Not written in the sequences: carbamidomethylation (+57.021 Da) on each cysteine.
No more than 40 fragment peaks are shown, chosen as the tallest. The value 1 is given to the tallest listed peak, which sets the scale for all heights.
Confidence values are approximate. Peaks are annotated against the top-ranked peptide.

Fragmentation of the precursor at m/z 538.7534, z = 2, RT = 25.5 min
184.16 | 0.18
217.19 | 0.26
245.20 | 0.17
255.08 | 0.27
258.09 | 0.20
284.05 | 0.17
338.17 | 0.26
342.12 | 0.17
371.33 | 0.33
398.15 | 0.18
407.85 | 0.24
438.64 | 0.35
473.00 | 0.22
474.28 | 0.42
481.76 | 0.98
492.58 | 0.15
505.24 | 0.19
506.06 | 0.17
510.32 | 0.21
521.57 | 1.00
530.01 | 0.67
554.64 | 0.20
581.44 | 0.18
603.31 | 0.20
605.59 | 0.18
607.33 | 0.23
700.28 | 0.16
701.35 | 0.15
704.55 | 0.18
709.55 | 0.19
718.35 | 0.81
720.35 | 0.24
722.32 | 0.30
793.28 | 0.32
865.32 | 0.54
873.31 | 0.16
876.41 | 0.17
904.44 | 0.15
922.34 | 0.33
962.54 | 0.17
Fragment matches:
474.28	y4
603.31	y5 +E
718.35	y6 +D
865.32	y7 +F
962.54	y8 +P
481.76	y8 2+
258.09	y2-NH3
342.12	b3-NH3
184.16	a2
530.01	parent-H2O 2+
Putative peptide: NPFDEAQQK (99%)
Precursor mass error: -1.1 ppm; Matched intensity: 37%; Bonds covered: 5 of 8; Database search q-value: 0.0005; Protein's organism: Mus musculus

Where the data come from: Organism of origin: Mus musculus. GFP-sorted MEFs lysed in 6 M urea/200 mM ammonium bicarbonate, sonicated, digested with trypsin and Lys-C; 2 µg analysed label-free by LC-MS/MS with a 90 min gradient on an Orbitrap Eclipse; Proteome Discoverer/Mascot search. The sample was digested using trypsin. The instrument in this experiment was Orbitrap Eclipse; ions were fragmented by HCD. MS2 resolution: low (0.5 m/z tolerance).